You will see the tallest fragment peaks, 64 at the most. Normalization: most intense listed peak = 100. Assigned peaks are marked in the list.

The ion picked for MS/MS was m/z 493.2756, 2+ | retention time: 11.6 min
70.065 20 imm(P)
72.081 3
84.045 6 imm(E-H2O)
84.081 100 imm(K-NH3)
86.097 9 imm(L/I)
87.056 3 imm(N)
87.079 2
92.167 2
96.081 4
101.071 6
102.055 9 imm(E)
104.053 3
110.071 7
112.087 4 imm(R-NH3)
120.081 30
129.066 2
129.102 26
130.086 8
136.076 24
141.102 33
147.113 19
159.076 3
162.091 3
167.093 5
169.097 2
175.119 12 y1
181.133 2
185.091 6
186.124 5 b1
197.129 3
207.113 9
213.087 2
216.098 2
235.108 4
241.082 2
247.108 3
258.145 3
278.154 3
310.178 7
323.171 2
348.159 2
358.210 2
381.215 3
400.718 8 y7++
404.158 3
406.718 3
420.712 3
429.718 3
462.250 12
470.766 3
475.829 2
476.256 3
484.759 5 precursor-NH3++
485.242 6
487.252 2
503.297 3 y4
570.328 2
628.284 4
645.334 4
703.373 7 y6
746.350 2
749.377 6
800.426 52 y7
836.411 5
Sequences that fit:
#1 (cam)-KPAETNLR (prob. 80%)
#2 K(cam)PAETNLR (prob. 10%)
Measured neutral mass: 984.537 Da

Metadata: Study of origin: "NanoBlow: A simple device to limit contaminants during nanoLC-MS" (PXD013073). Sample: Mus musculus. Experimental condition: material: brain tryptic digest; dose: 100 ng peptide injected. Digestion protease: trypsin. Note that the data were acquired on Q Exactive with HCD fragmentation.